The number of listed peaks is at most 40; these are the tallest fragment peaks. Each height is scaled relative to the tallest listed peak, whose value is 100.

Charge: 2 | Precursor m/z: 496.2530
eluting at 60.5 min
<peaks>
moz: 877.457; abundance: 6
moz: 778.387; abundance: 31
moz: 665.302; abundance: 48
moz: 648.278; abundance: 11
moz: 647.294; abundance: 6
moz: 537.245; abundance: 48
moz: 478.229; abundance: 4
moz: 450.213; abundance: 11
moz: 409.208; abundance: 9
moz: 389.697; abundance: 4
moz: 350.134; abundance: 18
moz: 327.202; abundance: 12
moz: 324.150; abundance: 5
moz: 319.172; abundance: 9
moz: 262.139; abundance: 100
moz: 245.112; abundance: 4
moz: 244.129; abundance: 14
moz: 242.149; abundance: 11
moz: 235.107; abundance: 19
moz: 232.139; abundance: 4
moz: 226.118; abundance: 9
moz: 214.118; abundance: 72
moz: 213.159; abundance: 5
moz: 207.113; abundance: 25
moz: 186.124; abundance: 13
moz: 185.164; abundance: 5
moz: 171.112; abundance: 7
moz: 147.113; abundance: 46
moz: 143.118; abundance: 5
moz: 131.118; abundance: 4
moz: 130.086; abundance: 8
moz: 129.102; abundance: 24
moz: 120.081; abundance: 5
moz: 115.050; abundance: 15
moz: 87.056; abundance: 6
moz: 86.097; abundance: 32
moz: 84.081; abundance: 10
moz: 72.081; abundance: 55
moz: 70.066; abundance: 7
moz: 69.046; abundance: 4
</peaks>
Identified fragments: {"immonium V": 72.08, "immonium L/I": 86.10, "a1": 87.06, "b1": 115.05, "internal-VL-CO": 185.16, "a2": 186.12, "internal-VL": 213.16, "b2": 214.12, "y2": 232.14, "internal-LQ": 242.15, "y3": 319.17, "y6-H2O++": 324.15, "b3": 327.20, "y7++": 389.70, "y4": 450.21, "y5": 537.25, "y6-H2O": 647.29, "y6-NH3": 648.28, "y6": 665.30, "y7": 778.39, "y8": 877.46}
Possible identities: {"[Carbamyl]-AVLQSMSGR": 0.99}
Formula: C39H70N14O14S
Calculated monoisotopic mass: 990.4917 Da
Backbone bonds with an ion: 7 of 8
Order not fixed by the main ion series: G8-R9

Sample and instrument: The sample material stems from Homo sapiens. Sample details: strain: U2OS; treatment: hydroxyurea; time: 2 h; extract: His10-SUMO-2 conjugate purification (denaturing). Proteins were subjected to digestion with trypsin. Fragmentation was carried out by HCD.